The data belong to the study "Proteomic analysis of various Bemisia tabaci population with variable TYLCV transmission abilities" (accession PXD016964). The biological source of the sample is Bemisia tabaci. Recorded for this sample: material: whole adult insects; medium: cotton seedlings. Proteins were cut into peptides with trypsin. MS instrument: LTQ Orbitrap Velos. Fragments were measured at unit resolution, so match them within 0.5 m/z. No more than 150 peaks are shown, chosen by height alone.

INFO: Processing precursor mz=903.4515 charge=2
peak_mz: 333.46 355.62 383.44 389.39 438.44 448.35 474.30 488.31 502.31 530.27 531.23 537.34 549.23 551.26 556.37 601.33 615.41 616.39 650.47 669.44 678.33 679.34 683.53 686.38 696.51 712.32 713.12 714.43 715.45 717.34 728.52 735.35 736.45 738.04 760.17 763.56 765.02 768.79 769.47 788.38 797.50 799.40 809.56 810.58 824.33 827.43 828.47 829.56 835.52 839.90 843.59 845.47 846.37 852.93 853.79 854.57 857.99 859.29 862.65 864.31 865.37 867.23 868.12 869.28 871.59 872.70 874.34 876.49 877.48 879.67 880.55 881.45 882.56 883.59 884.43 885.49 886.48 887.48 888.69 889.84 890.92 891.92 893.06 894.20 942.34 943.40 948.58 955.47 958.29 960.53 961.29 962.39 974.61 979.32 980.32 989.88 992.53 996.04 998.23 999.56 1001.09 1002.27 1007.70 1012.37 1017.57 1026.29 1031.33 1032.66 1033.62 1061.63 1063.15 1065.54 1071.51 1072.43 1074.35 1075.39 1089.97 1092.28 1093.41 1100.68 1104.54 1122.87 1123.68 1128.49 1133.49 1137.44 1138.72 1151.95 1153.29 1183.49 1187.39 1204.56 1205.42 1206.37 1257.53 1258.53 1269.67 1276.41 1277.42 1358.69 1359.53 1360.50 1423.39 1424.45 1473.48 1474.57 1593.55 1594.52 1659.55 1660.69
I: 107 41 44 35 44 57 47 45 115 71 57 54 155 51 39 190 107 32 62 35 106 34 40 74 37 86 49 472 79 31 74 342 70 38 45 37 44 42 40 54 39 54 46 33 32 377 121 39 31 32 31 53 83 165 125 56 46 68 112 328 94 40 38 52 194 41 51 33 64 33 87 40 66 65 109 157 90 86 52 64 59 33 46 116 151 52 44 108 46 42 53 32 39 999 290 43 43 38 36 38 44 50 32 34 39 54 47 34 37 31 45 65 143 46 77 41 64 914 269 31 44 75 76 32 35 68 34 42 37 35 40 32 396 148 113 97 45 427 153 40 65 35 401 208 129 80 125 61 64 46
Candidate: VLGIM(ox)ALIDEGETDWK [99%]
Modifications: oxidation on M5 | Molecular formula: C80H128N18O27S | Explained intensity: 59% | Organism: Bemisia tabaci | Neutral mass: 1804.888 Da | Residues whose order the peaks leave open: V1-L2, G3-I4, W15-K16
Peak labels:
549.23,y4
678.33,y5
735.35,y6
864.31,y7
979.32,y8
1092.28,y9
1205.42,y10
1276.41,y11
1423.39,y12
712.32,y12(2+)
1593.55,y14
530.27,b5
601.33,b6
714.43,b7
827.43,b8
942.34,b9
1071.51,b10
1128.49,b11
1257.53,b12
1358.69,b13
1473.48,b14
846.37,y7-H2O
961.29,y8-H2O
1074.35,y9-H2O
502.31,a5
686.38,a7
894.20,p-H2O(2+)
679.34,y5 M+1
715.45,b7 M+1
736.45,y6 M+1
828.47,b8 M+1
865.37,y7 M+1
943.40,b9 M+1
980.32,y8 M+1
1072.43,b10 M+1
1093.41,y9 M+1
1206.37,y10 M+1
1258.53,b12 M+1
1277.42,y11 M+1
1424.45,y12 M+1
1474.57,b14 M+1
1594.52,y14 M+1